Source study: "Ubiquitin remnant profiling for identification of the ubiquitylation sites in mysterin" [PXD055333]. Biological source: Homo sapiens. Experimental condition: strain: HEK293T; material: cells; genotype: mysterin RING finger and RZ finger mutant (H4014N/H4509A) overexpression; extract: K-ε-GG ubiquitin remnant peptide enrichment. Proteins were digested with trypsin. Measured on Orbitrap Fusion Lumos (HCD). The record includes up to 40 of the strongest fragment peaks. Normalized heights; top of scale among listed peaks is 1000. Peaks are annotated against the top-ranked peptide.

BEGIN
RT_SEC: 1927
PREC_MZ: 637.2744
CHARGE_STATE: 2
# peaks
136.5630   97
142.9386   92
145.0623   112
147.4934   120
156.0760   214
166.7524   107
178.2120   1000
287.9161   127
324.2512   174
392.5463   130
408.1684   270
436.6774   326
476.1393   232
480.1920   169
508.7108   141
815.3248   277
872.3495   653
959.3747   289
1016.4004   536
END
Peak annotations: 156.0760 [y(1)], 476.1393 [y(3)], 815.3248 [y(5)], 408.1684 [y(5)++], 872.3495 [y(6)], 436.6774 [y(6)++], 959.3747 [y(7)], 480.1920 [y(7)++], 1016.4004 [y(8)], 508.7108 [y(8)++], 145.0623 [b(2)]
Matches:
  SGLGSGPK(+114.04)C(+57.02)C(+57.02)H: 99%
PTMs: a diglycine remnant of ubiquitin on K8, carbamidomethylation on C9 and carbamidomethylation on C10 | Monoisotopic mass: 1272.5339 Da | Mass error: +0.2 ppm | Intensity explained: 64% | Bond coverage: 7 of 10 | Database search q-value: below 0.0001 | Species: Homo sapiens